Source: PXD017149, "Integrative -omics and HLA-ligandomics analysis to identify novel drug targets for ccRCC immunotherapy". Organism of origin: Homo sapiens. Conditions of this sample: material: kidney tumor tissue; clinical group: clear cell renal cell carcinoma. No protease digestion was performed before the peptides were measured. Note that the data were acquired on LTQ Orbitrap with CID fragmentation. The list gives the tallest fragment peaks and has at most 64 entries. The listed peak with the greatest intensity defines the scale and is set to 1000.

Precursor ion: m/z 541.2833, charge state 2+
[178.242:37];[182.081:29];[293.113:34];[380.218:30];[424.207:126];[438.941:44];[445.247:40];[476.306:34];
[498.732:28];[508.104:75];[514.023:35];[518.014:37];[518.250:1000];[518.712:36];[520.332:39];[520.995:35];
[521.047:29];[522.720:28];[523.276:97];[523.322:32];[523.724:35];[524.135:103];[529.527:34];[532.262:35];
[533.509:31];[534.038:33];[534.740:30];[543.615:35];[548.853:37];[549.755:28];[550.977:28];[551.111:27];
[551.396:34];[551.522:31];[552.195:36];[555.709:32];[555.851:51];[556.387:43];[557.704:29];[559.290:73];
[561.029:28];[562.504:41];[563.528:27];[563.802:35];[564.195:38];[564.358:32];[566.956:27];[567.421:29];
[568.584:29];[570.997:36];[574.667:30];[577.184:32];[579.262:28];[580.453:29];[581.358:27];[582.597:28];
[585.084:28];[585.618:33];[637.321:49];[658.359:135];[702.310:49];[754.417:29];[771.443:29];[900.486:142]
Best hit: SMILNVLEY
Estimated probability: 99%
Alternatives: n/a
PTMs: none; Monoisotopic mass: 1080.5525 Da; Backbone bonds with an ion: 5 of 8; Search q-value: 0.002; Observed mass: 1080.552 Da; Stretches of unproven order: S1-L4
Fragment matches: b8 = 900.486; b6 = 658.359; y3 = 424.207; y4 = 523.276; b5 = 559.290; y5 = 637.321; b4 = 445.247; y2-H2O = 293.113; y1 = 182.081; b7 = 771.443; b7-NH3 = 754.417